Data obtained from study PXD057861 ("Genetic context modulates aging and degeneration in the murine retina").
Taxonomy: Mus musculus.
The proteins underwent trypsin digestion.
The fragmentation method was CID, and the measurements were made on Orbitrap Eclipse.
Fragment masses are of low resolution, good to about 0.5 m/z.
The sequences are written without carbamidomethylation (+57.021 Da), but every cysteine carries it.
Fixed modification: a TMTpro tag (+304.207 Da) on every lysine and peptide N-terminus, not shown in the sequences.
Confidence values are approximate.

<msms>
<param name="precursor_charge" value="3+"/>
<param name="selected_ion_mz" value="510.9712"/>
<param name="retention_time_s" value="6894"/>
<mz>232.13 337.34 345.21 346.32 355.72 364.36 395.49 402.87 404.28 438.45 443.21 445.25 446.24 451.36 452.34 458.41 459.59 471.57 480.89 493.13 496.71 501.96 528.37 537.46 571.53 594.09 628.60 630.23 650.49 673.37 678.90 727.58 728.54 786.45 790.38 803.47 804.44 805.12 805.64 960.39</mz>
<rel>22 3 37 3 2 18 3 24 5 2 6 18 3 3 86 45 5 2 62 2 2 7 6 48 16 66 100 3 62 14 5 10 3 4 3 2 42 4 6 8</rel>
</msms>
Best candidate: VPDGMVGLIIGR
Probability: 99%
Modifications: only the fixed ones | Calculated monoisotopic mass: 1529.8924 Da | Matched intensity: 90% | Cleavages seen: 9 of 11
Matched peaks: y2 +GR (232.13), y3 +I (345.21), y5 +LI (571.53), y6 +G (628.60), y7 +V (727.58), y7++ (364.36), b1 +V (404.28), b4 +PDG (673.37), b5 +M (804.44), b5++ (402.87), b6++ +V (452.34), b7 +G (960.39), b7++ (480.89), b8++ +L (537.46), b9++ +I (594.09), b10++ +I (650.49), b11++ +G (678.90), b5-H2O (786.45), b6-H2O++ (443.21), b8-H2O++ (528.37), y4 or y9++ (458.41), y7 13C (728.54)